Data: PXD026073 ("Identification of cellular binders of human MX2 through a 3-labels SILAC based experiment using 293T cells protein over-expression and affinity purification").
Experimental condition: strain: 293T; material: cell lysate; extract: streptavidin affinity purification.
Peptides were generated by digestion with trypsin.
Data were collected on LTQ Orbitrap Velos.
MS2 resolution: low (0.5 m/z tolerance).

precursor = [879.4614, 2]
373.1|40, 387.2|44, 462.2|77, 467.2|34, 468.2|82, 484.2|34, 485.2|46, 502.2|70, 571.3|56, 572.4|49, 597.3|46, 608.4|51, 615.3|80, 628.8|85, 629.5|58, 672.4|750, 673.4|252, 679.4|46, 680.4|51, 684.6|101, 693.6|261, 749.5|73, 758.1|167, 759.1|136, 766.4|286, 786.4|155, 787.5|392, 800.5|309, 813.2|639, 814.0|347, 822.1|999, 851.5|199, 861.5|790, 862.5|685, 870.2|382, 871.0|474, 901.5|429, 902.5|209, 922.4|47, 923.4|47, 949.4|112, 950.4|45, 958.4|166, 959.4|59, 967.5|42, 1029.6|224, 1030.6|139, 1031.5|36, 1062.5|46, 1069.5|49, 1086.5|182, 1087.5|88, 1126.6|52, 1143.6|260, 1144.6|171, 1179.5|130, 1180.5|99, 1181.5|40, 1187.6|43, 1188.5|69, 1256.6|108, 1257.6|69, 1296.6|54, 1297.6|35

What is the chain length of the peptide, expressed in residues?
Number of residues: 14.

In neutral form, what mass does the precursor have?
The m/z less the proton mass (1.00728), all multiplied by 2, is 1756.908 Da.

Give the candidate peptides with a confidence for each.
DQEELNKTKPIWTR
Chance of being right: 0.99

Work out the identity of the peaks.
b3 373.1, y3 462.2, b4-H2O 484.2, b4-NH3 485.2, b4 502.2, b5-H2O 597.3, b5 615.3, y10^2 628.8, y5 672.4, y5+i 673.4, y11^2 693.6, y12^2 758.1, y6 800.5, y13^2 822.1, precursor-H2O^2 870.2, y7 901.5, y7+i 902.5, b8 958.4, b8+i 959.4, y8 1029.6, y8+i 1030.6, b9-NH3 1069.5, b9 1086.5, b9+i 1087.5, y9-NH3 1126.6, y9 1143.6, y9+i 1144.6, y10 1256.6, y10+i 1257.6, b11 1296.6, b11+i 1297.6

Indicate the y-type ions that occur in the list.
y3, y5, y6, y7, y8, y9, y10, y11, y12 and y13.